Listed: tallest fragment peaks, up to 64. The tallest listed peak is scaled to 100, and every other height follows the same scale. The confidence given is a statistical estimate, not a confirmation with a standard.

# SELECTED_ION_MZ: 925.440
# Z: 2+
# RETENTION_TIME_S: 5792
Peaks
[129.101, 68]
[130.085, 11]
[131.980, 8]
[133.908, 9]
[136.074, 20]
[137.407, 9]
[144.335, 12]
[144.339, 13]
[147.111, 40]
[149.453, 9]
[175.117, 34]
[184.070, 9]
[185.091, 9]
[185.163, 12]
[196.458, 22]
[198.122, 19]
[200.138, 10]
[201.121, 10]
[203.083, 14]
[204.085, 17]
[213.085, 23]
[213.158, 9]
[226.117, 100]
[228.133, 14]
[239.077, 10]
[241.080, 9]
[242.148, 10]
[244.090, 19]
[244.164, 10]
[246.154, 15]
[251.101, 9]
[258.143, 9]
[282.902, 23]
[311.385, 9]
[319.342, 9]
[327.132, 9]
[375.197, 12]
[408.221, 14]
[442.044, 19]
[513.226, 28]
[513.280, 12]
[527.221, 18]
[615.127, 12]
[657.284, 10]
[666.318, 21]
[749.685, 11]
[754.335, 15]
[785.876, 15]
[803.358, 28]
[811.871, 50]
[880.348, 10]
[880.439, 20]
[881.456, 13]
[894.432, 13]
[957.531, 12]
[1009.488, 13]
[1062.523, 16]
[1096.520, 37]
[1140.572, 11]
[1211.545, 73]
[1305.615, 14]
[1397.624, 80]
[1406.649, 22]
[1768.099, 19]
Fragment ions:
- y11, 1397.624
- y10, 1211.545
- y13 2+, 811.871
- y9, 1096.520
- y1, 175.117
- y13-NH3 2+, 803.358
- y5, 666.318
- imm Y, 136.074
- y7, 880.439
- internal-PQWD, 527.221
- y12-H2O 2+, 754.335
- y2, 246.154
- b2, 228.133
- y8, 1009.488
- y3, 375.197
- a2, 200.138
Peptide matches:
* LNPQWDSETLYQEAR 99%
Modifications: none; Calculated mass: 1848.8642 Da; Backbone bonds with an ion: 10 of 14; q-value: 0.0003; Observed mass: 1848.865 Da; Order taken from the database: L1-N2, P3-Q4, T9-L10, Y11-Q12

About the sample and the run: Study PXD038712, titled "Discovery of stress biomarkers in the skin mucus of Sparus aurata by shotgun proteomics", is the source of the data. The sample derives from Sparus aurata. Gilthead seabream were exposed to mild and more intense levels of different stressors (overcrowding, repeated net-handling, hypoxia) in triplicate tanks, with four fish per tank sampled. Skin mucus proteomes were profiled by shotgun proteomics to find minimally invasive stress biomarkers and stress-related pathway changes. Experimental condition: material: skin mucus; treatment: hypoxia. Protease: trypsin. The spectra were recorded on Q Exactive.